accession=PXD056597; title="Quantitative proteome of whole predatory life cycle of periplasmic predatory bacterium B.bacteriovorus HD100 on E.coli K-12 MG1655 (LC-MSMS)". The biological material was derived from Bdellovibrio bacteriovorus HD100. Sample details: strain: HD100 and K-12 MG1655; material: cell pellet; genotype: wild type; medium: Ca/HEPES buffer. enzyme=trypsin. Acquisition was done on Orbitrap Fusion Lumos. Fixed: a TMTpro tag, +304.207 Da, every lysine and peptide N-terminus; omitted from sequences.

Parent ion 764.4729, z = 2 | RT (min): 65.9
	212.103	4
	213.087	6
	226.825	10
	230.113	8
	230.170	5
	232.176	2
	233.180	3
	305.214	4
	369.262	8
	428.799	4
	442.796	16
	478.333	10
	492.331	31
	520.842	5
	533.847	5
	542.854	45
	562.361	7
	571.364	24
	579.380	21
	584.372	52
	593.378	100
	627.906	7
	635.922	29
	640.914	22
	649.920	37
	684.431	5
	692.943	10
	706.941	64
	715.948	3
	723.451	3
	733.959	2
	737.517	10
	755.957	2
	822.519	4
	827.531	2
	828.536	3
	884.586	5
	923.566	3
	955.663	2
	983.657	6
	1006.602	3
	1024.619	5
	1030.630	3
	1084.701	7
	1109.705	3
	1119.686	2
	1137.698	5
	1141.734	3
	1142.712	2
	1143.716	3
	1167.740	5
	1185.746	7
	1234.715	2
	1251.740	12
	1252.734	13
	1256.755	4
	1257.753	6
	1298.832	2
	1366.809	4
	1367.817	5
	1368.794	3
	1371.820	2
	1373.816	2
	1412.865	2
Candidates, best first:
1. KFVTTINP (0.99)
Formula: C59[13C]14H120N12[15N]4O18
Monoisotopic mass: 1526.9318 Da
Intensity explained: 57%
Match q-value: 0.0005
Taxon: Bdellovibrio bacteriovorus
Observed mass: 1526.931 Da
Annotation:
	212.103	4 "y2-H2O"
	213.087	6 "y2-NH3"
	226.825	10 "unknown"
	230.113	8 "y2"
	230.170	5 "unknown"
	232.176	2 "unknown"
	233.180	3 "unknown"
	305.214	4 "whole tag"
	369.262	8 "unknown"
	428.799	4 "unknown"
	442.796	16 "unknown"
	478.333	10 "unknown"
	492.331	31 "unknown"
	520.842	5 "unknown"
	533.847	5 "b4-H2O^2"
	542.854	45 "b4^2"
	562.361	7 "unknown"
	571.364	24 "unknown"
	579.380	21 "unknown"
	584.372	52 "b5-H2O^2"
	593.378	100 "b5^2"
	627.906	7 "unknown"
	635.922	29 "unknown"
	640.914	22 "b6-H2O^2"
	649.920	37 "b6^2"
	684.431	5 "unknown"
	692.943	10 "unknown"
	706.941	64 "b7^2"
	715.948	3 "unknown"
	723.451	3 "unknown"
	733.959	2 "unknown"
	737.517	10 "b1"
	755.957	2 "parent-NH3^2"
	822.519	4 "unknown"
	827.531	2 "unknown"
	828.536	3 "unknown"
	884.586	5 "b2"
	923.566	3 "unknown"
	955.663	2 "a3"
	983.657	6 "b3"
	1006.602	3 "unknown"
	1024.619	5 "unknown"
	1030.630	3 "unknown"
	1084.701	7 "b4"
	1109.705	3 "unknown"
	1119.686	2 "unknown"
	1137.698	5 "unknown"
	1141.734	3 "unknown"
	1142.712	2 "unknown"
	1143.716	3 "unknown"
	1167.740	5 "b5-H2O"
	1185.746	7 "b5"
	1234.715	2 "unknown"
	1251.740	12 "unknown"
	1252.734	13 "unknown"
	1256.755	4 "unknown"
	1257.753	6 "unknown"
	1298.832	2 "b6"
	1366.809	4 "unknown"
	1367.817	5 "unknown"
	1368.794	3 "unknown"
	1371.820	2 "unknown"
	1373.816	2 "unknown"
	1412.865	2 "b7"